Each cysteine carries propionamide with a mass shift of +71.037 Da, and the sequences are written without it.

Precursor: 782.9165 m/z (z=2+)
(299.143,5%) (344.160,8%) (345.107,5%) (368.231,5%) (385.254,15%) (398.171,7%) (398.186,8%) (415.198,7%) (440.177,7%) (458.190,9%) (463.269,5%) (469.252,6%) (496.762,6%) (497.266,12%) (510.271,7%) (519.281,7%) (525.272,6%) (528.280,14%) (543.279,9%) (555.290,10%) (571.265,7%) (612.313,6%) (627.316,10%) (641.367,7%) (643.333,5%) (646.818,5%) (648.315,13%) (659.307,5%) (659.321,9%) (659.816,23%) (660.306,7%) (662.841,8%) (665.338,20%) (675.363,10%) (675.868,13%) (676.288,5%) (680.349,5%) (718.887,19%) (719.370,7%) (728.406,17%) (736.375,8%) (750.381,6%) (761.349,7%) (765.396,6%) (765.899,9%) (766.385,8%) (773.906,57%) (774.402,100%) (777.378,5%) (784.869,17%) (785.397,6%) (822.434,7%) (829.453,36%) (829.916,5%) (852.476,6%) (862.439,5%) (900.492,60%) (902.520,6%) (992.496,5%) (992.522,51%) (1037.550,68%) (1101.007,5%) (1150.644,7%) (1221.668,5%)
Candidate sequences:
#1 QSQALHATSQQPLR - 99%
Modified residues: none | Monoisotopic mass: 1563.8118 Da | Precursor error: +4.3 ppm | Cleavages seen: 10 of 13 | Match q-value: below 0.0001 | Source protein: Septin-8 (SEPTIN8, Q92599) | Species: Homo sapiens | Neutral mass: 1563.818 Da | Peptide ends: one end was not made by the enzyme
Peaks accounted for: b3 = 344.16 | y3-NH3 = 368.23 | y3 = 385.25 | b4-NH3 = 398.17 | b4 = 415.20 | b5-H2O = 510.27 | y9++ = 519.28 | b5 = 528.28 | y5 = 641.37 | b6-NH3 = 648.32 | b6 = 665.34 | y12++ = 675.36 | y12++ iso1 = 675.87 | y13++ = 718.89 | y6 = 728.41 | b7 = 736.38 | prec-H2O++ = 773.91 | prec-NH3++ = 774.40 | y7 = 829.45 | y8 = 900.49 | y9 = 1037.55 | y10 = 1150.64 | y11 = 1221.67

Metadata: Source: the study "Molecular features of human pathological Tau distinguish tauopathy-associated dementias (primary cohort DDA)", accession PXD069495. Sample origin: Homo sapiens. Conditions of this sample: material: cerebral cortex; clinical group: chronic traumatic encephalopathy; extract: sarkosyl-insoluble fraction. For digestion, trypsin was used. For these measurements the instrument was timsTOF Pro.